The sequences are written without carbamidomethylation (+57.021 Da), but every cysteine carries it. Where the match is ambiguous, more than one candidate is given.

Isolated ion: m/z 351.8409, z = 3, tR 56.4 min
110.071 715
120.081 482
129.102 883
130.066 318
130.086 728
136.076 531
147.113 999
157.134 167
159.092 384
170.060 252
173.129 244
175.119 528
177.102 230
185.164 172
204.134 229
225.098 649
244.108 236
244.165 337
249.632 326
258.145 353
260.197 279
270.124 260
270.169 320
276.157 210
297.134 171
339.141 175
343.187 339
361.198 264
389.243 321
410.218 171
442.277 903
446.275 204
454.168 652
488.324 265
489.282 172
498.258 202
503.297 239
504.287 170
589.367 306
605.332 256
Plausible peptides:
1. SHNDPGWLK: strong
2. SHNDPGWIK: very weak
Modifications: none | Calculated mass: 1052.5039 Da | Error: -2.9 ppm | Matched intensity: 40% | Cleavages seen: 7 of 8 | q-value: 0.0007 | Observed mass: 1052.501 Da | Residues the ladder does not order: S1-H2
Ion assignments, assuming the first:
147.113: y1
129.102: y1-H2O
130.086: y1-NH3
110.071: immonium H
454.168: b4
225.098: b2
159.092: immonium W
260.197: y2
503.297: y4
446.275: y3
339.141: b3

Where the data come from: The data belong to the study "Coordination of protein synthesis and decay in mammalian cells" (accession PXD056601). Sample species: Mus musculus. The enzyme used for digestion was trypsin. Fragment spectra were generated by HCD and measured on Orbitrap Exploris 480.